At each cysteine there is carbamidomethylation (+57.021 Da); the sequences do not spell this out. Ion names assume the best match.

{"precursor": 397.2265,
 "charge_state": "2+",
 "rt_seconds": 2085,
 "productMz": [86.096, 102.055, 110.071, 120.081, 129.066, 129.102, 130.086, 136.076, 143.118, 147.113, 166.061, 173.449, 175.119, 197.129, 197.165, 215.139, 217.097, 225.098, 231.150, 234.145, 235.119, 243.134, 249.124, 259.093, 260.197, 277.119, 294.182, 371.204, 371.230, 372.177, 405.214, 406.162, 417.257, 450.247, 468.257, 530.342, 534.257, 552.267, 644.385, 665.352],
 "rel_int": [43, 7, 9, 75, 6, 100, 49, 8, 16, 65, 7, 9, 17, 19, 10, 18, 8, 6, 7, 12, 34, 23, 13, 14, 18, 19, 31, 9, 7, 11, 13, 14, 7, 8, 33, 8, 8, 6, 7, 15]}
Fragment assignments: y(1) +K 147.113; y(2) +F 294.182; b(4) 371.230; y(1)-H2O 129.102; y(1)-NH3 130.086; y(3)-H2O 405.214; imm L/I 86.096; imm E 102.055; imm F 120.081
Candidates:
#1 LSGIEFK (0.55)
#2 SLGFEIK (0.05)
Measured neutral mass: 792.438 Da

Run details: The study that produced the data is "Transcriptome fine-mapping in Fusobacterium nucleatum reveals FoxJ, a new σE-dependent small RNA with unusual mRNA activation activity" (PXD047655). Sample source (organism): Fusobacterium nucleatum subsp. nucleatum ATCC 23726. Sample conditions: strain: ATCC 23726; material: cells; genome: NZ_CP028109.1. Proteins were cut into peptides with trypsin. Setup: Orbitrap Fusion, HCD.